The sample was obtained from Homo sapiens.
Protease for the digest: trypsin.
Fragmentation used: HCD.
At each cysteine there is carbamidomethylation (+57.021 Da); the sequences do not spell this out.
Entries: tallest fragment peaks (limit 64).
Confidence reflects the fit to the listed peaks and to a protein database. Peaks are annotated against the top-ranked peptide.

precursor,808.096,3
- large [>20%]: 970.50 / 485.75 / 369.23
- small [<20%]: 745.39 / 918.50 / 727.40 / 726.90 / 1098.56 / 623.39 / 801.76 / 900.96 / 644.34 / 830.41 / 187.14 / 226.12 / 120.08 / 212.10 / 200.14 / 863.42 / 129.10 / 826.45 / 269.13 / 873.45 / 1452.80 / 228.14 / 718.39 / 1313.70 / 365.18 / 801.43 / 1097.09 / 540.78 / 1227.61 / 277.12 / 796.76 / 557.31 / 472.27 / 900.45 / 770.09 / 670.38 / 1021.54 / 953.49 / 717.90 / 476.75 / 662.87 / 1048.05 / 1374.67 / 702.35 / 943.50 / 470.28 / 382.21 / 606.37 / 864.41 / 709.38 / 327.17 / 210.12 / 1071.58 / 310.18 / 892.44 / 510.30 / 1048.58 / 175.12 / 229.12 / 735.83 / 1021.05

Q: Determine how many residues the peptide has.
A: Length: 22 residues.

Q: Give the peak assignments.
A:
y1: 175.12
y3: 369.23
y4: 470.28
y5: 557.31
y6: 644.34
y7: 745.39
y8: 873.45
y9: 970.50
y9²⁺: 485.75
y10: 1098.56
y11: 1227.61
y12: 1374.67
y16²⁺: 900.45
y18²⁺: 1021.05
y21³⁺: 770.09
b2: 212.10
b3: 269.13
b4: 382.21
b5: 510.30
b6: 623.39
b12²⁺: 662.87
b13: 1452.80
b13²⁺: 726.90
y9-H2O²⁺: 476.75
y10-H2O²⁺: 540.78
y20-H2O²⁺: 1097.09
b4-NH3: 365.18
b6-NH3: 606.37
b13-H2O²⁺: 717.90
b13-NH3²⁺: 718.39
int QP: 226.12
int FE: 277.12
int PQT: 327.17
int PKEAFE: 702.35
imm F: 120.08
b13²⁺ M+1: 727.40
y16²⁺ M+1: 900.96
y18²⁺ M+1: 1021.54

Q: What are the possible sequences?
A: {"NPGLKIPKEAFEQPQTSSTPPR": "almost certain"}